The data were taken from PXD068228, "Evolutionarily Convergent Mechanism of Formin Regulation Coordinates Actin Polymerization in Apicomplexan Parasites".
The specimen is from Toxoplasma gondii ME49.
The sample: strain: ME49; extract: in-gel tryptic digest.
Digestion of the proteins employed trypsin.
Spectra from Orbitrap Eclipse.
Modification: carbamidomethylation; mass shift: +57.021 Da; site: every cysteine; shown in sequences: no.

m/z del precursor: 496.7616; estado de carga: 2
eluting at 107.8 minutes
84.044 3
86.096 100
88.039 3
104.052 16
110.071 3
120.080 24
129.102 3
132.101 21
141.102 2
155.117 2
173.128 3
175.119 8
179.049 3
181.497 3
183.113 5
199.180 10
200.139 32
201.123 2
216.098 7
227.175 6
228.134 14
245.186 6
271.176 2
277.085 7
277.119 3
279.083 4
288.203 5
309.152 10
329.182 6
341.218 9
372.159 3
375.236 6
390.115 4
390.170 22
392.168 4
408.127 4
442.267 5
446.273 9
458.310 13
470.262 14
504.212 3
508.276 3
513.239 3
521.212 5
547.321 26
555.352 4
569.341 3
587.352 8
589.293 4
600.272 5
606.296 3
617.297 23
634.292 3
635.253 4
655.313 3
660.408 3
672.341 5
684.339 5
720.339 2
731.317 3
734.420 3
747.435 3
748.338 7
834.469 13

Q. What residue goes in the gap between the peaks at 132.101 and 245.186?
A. The gap comes to 113.085. The residue that fits is leucine or isoleucine (L/I), residue mass 113.084.

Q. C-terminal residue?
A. Leucine or isoleucine [L/I].

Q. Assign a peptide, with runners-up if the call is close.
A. NIIEM(ox)MLI
Reliability: firm, 99%
Could also be: none in contention

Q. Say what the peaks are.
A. 86.096 -> Imm-L/I; 200.139 -> a2; 617.297 -> b5; 390.170 -> IEM(ox) internal; 132.101 -> y1; 104.052 -> Imm-M; 470.262 -> b4; 228.134 -> b2; 341.218 -> b3; 277.085 -> EM(ox) internal; 748.338 -> b6; 245.186 -> y2; 227.175 -> y2-H2O; 442.267 -> a4; 521.212 -> IEM(ox)M internal; 684.339 -> b6-CH4SO; 600.272 -> b5-NH3; 390.115 -> EM(ox)M-H2O internal; 279.083 -> M(ox)M internal; 408.127 -> EM(ox)M internal; 392.168 -> M(ox)ML internal; 372.159 -> IEM(ox)-H2O internal; 634.292 -> y5-H2O; 84.044 -> Imm-E-H2O; 731.317 -> b6-NH3; 720.339 -> a6

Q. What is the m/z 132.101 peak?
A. At m/z 132.101 the ion is y1, which denotes the last residue (I), charge 1+.

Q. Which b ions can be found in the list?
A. b2, b3, b4, b5 and b6.

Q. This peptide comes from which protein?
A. H/ACA ribonucleoprotein complex subunit 2 (TGME49_236580, A0A125YFG8), residues 175 to 182.